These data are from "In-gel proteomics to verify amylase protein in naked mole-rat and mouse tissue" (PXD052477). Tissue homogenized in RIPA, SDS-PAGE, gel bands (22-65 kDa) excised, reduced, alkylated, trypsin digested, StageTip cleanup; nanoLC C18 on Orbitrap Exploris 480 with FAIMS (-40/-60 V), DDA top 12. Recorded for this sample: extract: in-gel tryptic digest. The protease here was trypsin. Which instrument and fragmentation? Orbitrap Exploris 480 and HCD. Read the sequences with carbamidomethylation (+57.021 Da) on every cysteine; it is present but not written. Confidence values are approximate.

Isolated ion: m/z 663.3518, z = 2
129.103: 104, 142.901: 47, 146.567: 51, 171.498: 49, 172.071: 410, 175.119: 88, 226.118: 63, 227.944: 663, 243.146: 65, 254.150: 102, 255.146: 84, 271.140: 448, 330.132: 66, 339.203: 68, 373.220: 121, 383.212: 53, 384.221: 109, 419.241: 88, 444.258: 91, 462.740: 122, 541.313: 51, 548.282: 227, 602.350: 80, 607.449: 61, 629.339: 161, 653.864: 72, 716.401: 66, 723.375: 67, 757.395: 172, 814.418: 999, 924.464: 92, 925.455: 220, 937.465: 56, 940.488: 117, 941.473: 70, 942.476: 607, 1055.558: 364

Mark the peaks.
175.119 -> y_1+ +R | 373.220 -> y_3+ +PT | 444.258 -> y_4+ +A | 629.339 -> y_6+ +GQ | 757.395 -> y_8+ +GA | 814.418 -> y_9+ +G | 942.476 -> y_10+ +Q | 1055.558 -> y_11+ +L | 172.071 -> b_2+ +GN | 271.140 -> b_3+ +V | 384.221 -> b_4+ +L | 924.464 -> y_10-H2O+ | 925.455 -> y_10-NH3+ | 462.740 -> y_10-H2O++ | 243.146 -> a_3+

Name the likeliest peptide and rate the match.
GNVLQGGAGQAPTR
Chance of being right: 99%

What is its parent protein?
Acetyl-CoA acetyltransferase, mitochondrial (ACAT1, A0A0P6JFX5, Heterocephalus glaber), residues 92 to 105 (not unique: other genes encoding it, 1).

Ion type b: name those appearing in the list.
b2, b3 and b4.

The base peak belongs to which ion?
m/z 814.418 is labelled y_9+, which refers to the last 9 residues (GGAGQAPTR), charge 1+.